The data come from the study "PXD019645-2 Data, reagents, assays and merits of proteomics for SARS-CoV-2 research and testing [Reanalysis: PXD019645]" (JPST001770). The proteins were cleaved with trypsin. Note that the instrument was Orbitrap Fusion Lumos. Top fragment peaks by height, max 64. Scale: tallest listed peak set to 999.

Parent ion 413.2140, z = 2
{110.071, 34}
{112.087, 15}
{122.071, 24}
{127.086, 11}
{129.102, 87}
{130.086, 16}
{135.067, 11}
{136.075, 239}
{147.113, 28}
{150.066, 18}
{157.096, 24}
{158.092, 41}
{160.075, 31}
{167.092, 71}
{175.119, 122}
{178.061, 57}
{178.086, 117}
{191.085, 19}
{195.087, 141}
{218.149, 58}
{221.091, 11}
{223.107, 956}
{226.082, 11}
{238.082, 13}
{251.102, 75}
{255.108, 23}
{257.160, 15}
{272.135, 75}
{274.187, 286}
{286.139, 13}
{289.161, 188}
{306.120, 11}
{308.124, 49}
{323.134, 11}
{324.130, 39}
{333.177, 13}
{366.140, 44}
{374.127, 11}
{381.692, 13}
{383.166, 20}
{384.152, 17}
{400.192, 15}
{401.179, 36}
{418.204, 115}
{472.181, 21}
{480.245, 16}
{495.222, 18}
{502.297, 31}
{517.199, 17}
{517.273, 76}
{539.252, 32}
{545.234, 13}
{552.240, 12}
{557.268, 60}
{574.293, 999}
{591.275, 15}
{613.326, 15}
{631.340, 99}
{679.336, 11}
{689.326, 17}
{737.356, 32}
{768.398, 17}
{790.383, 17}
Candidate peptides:
  GHELDVR | 99%
PTMs: none | Calculated mass: 824.4141 Da | Mass error: -0.7 ppm | Explained intensity: 20% | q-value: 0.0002 | Precursor neutral mass: 824.413 Da | Order not fixed by the main ion series: L4-D5
What each peak is:
175.119 → y1
274.187 → y2
502.297 → y4
631.340 → y5
768.398 → y6
195.087 → b2
324.130 → b3
552.240 → b5
158.092 → y1-NH3
257.160 → y2-NH3
613.326 → y5-H2O
306.120 → b3-H2O
167.092 → a2
110.071 → immonium H
112.087 → immonium R-NH3
Probable co-eluting peptide: SYGVENR, 2+, precursor 412.70. Ions: b2 251.102, y2 289.161, b3 308.124, y3 418.204, y4 517.273, y5 574.293, y6 737.356